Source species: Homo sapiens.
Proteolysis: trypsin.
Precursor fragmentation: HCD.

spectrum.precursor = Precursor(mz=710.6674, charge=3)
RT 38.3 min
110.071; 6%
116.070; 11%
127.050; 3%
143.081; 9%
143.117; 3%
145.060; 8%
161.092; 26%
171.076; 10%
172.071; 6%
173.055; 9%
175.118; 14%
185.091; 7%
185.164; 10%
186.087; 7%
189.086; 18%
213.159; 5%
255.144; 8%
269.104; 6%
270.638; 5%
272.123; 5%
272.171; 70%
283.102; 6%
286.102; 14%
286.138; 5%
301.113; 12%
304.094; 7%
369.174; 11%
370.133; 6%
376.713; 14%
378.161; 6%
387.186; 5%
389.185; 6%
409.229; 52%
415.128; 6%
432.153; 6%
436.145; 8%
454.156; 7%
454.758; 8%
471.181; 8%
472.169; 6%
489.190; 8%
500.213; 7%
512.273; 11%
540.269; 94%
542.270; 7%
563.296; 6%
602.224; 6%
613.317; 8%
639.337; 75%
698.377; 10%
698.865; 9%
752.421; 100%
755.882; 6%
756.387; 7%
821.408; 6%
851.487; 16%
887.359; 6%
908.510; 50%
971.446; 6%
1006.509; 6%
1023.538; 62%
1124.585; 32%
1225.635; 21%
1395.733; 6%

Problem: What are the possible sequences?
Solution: {"TSDGQMDGLTTN(+0.98)GVLVMHPR": "99%"}

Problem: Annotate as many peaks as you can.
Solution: 110.071 -> imm. H, 145.060 -> internal DG-CO, 161.092 -> a2, 171.076 -> b2-H2O, 173.055 -> internal DG, 175.118 -> y1, 185.164 -> internal VL-CO, 186.087 -> internal GQ, 189.086 -> b2, 213.159 -> internal VL, 255.144 -> y2-NH3, 269.104 -> internal MH, 270.638 -> y4++, 272.123 -> internal N(+0.98)GV, 272.171 -> y2, 286.102 -> b3-H2O, 286.138 -> internal DGL, 301.113 -> internal DGQ, 304.094 -> internal MDG, 376.713 -> y6++, 387.186 -> internal DGLT, 409.229 -> y3, 432.153 -> internal DGQM, 454.758 -> y8++, 471.181 -> b5-H2O, 472.169 -> b5-NH3, 489.190 -> b5, 512.273 -> y9++, 540.269 -> y4, 602.224 -> b6-H2O, 613.317 -> y11++, 639.337 -> y5, 698.377 -> y13++, 752.421 -> y6, 755.882 -> y14++, 756.387 -> y14++ M+1, 821.408 -> y15++, 851.487 -> y7, 887.359 -> b9-H2O, 908.510 -> y8, 971.446 -> y18++, 1006.509 -> y9-NH3, 1023.538 -> y9, 1124.585 -> y10, 1225.635 -> y11, 1395.733 -> y13

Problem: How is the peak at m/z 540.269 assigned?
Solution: m/z 540.269 is y4: the last 4 residues (MHPR), charge 1+.

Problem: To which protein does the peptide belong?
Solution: E3 ubiquitin-protein ligase pellino homolog 1 (PELI1, Q96FA3), residues 175 to 194.